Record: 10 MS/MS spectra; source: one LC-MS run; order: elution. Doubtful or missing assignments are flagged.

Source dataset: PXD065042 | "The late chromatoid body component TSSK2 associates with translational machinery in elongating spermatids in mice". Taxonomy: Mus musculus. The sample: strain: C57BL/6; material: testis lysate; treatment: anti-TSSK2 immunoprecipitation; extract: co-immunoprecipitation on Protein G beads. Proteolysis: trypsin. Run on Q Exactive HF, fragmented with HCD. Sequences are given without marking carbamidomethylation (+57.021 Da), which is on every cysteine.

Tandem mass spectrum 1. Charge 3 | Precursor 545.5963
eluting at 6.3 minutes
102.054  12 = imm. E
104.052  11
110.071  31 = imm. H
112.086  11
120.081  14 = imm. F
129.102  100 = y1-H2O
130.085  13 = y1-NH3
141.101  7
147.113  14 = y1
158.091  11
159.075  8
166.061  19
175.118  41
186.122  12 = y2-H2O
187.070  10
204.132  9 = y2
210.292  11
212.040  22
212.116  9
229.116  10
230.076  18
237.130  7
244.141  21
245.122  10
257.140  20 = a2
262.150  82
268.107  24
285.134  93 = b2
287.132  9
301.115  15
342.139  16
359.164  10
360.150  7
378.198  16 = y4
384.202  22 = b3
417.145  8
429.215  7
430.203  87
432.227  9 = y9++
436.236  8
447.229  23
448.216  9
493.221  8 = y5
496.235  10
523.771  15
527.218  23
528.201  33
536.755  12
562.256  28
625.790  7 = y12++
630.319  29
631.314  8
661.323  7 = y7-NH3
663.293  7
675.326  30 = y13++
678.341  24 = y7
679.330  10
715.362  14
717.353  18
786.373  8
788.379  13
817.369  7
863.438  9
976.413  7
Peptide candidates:
1. FHVEEEGKGKDSSGK isolated at M+1 [90%]
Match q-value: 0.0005
Source protein: Phosphoglycerate kinase 2 (Pgk2, P09041)
Protein's organism: Mus musculus
Precursor neutral mass: 1633.767 Da (M+1 peak)

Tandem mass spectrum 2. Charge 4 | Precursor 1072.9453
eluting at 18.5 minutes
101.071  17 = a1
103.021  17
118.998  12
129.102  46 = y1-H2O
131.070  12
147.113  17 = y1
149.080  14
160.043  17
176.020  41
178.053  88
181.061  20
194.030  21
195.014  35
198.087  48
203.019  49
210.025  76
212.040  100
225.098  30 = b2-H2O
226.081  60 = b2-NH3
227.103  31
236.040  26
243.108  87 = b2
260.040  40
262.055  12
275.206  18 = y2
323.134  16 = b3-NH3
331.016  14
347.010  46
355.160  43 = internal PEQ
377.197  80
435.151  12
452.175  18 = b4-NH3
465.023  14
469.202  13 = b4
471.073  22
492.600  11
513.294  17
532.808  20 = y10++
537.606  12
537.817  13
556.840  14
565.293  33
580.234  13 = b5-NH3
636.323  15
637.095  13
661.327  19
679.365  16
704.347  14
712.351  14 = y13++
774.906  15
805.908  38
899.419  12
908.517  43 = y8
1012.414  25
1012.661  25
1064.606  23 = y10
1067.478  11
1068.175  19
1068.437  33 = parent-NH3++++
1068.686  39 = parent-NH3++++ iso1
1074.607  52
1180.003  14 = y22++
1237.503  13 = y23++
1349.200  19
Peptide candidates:
1. QNPEQSADEDAEKNEEDSEGSSDEDEDEDGVGNTTFLKK isolated at M+1 [55%]
2. anything else [45%]
Precursor neutral mass: 4287.752 Da (M+1 peak)

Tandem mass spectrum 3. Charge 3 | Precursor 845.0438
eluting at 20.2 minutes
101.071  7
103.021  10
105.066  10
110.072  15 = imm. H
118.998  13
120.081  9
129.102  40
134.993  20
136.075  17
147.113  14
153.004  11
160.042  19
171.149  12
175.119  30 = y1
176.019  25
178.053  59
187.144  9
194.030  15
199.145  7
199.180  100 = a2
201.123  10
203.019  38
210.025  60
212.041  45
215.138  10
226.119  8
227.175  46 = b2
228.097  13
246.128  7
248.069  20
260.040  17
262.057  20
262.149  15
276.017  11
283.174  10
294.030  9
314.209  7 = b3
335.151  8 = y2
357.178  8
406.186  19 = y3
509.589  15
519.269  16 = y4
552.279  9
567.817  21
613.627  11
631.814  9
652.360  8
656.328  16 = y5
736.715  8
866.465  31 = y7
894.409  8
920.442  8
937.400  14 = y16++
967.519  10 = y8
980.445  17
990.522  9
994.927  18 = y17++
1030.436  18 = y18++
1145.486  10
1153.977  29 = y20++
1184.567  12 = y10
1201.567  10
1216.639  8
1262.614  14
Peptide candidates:
1. IISCAN[+0.9840]STENEEGCTPLHLACR [85%]
2. IISCANSTEN[+0.9840]EEGCTPLHLACR [10%]
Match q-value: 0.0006
Source protein: 85/88 kDa calcium-independent phospholipase A2 (Pla2g6, P97819)
Protein's organism: Mus musculus
Precursor neutral mass: 2532.110 Da

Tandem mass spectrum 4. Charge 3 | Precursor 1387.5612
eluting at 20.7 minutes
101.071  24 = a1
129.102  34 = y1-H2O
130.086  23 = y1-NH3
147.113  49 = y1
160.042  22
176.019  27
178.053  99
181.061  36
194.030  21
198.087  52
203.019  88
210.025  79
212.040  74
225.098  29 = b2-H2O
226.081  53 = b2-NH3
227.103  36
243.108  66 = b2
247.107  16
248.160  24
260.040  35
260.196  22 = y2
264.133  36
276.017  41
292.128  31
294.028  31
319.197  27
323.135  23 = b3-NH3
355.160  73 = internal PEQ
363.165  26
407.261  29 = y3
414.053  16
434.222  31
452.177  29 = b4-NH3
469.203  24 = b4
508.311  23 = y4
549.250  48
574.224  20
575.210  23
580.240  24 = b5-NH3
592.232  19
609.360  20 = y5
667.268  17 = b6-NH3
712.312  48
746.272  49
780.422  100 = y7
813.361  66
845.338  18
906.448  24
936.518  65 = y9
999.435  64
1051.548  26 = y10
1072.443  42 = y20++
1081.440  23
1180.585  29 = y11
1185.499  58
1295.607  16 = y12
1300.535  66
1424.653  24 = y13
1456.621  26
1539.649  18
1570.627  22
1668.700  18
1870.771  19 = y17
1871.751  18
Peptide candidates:
1. QNPEQSADEDAEKNEEDSEGSSDEDEDEDGVGNTTFLK isolated at M+1 [85%]
2. anything else [15%]
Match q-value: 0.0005
Source protein: Eukaryotic translation initiation factor 3 subunit C (Eif3c, Q8R1B4)
Protein's organism: Mus musculus
Precursor neutral mass: 4159.662 Da (M+1 peak)

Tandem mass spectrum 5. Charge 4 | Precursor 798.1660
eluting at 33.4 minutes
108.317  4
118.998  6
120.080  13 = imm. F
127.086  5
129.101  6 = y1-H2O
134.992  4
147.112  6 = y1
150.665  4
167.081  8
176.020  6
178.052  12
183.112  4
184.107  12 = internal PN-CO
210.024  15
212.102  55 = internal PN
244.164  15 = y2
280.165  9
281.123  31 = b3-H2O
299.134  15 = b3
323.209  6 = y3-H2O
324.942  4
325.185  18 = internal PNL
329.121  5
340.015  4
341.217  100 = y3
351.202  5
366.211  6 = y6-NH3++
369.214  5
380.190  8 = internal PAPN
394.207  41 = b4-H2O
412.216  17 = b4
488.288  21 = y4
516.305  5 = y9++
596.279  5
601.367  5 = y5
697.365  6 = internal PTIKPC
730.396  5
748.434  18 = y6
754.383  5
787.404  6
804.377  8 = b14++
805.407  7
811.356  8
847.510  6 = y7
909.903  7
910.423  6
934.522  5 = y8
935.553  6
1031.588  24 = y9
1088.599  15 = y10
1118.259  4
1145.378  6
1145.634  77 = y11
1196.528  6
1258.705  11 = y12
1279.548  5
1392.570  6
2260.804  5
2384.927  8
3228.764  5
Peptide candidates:
1. [+43.0058]-GPTIKPCPPCKCPAPNLLGGPSVFIFPPK [90%]
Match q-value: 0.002
Precursor neutral mass: 3188.635 Da

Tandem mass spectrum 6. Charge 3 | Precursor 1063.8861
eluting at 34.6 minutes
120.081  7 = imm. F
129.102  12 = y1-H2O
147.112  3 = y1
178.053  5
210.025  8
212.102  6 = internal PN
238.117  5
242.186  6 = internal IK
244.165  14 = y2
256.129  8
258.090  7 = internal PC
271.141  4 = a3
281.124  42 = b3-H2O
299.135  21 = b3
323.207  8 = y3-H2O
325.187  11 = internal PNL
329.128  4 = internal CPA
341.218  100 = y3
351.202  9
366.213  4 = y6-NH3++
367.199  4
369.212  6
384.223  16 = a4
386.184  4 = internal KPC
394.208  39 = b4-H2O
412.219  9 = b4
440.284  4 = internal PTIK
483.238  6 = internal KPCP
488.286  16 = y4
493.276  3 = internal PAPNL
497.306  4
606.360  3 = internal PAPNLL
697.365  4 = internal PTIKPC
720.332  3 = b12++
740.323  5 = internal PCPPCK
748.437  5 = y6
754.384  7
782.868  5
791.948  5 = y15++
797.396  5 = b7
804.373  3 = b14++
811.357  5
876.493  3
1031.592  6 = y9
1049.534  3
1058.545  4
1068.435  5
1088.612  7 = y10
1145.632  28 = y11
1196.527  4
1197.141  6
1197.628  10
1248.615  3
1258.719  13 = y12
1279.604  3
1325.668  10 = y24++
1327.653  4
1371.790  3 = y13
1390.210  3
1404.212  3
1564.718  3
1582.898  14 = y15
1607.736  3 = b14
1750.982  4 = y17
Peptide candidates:
1. [+43.0058]-GPTIKPCPPCKCPAPNLLGGPSVFIFPPK [85%]
2. anything else [15%]
Precursor neutral mass: 3188.636 Da

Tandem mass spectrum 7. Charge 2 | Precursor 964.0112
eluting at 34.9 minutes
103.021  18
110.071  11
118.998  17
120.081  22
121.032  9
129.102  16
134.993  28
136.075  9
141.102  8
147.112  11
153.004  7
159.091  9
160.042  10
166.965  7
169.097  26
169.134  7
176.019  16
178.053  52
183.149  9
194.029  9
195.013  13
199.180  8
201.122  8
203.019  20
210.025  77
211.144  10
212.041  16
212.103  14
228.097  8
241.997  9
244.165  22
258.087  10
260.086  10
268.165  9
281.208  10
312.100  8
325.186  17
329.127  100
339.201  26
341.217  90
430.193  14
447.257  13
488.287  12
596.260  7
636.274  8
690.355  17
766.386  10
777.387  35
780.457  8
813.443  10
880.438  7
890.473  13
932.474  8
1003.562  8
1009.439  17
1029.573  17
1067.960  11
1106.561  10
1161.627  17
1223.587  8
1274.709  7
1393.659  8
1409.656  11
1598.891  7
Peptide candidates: not identified
Precursor neutral mass: 1926.008 Da

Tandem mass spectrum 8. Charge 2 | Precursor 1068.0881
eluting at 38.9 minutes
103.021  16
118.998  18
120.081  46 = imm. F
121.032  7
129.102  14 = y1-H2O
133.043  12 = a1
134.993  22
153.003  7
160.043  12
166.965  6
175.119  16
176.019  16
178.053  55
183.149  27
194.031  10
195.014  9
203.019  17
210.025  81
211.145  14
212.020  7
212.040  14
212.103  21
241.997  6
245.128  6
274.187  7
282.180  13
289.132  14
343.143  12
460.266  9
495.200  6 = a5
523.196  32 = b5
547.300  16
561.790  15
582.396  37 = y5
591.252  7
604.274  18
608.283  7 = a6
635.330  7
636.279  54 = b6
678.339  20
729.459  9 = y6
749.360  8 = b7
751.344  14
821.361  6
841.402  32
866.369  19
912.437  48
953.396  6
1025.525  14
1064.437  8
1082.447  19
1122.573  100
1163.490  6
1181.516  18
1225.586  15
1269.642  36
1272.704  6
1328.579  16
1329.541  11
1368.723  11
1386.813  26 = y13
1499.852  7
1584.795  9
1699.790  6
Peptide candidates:
1. CPAPN[-17.0265]LLGGPSVFIFPPKIK [35%]
2. anything else [65%]
Precursor neutral mass: 2134.162 Da

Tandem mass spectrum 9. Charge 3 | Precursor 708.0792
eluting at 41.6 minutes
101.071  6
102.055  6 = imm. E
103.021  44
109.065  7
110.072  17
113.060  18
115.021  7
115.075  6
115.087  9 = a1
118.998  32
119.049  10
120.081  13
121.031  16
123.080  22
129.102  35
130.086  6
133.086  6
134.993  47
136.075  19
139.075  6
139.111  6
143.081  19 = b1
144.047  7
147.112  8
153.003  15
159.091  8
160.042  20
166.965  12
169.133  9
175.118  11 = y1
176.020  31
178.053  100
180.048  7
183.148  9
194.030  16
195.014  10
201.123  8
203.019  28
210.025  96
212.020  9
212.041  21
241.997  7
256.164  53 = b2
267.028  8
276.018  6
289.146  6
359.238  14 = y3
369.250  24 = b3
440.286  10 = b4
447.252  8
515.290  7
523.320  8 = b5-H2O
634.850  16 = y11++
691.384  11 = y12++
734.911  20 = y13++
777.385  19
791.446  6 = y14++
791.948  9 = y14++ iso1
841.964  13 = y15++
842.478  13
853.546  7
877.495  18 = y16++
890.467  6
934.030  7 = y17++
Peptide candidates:
1. [+43.0058]-VLLATLSIPITPERTDIAR [80%]
2. anything else [20%]
Precursor neutral mass: 2121.216 Da

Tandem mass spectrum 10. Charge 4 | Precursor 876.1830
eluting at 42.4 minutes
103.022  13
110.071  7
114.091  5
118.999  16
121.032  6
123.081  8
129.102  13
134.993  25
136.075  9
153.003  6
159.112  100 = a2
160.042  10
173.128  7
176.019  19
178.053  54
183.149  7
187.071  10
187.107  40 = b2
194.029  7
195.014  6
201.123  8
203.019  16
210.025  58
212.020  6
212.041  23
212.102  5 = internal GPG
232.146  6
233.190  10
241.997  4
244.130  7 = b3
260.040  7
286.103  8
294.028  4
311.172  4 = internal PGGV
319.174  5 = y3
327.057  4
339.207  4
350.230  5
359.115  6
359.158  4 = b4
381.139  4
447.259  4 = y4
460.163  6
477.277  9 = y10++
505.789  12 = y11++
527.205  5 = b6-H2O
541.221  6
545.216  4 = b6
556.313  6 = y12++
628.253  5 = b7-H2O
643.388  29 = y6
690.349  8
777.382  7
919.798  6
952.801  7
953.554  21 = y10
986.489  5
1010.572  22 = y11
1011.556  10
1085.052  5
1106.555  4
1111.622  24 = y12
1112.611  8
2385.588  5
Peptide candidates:
1. SVGDGETVEFDVVEGEKGAEAANVTGPGGVPVKGSR isolated at M+1 [80%]
2. SVGDGETVEFDVVEGEKGAEAAN[+0.9840]VTGPGGVPVKGSR [10%]
3. anything else [10%]
Source protein: Y box protein 2 (Ybx2, B2RUF0)
Protein's organism: Mus musculus
Precursor neutral mass: 3500.703 Da (M+1 peak)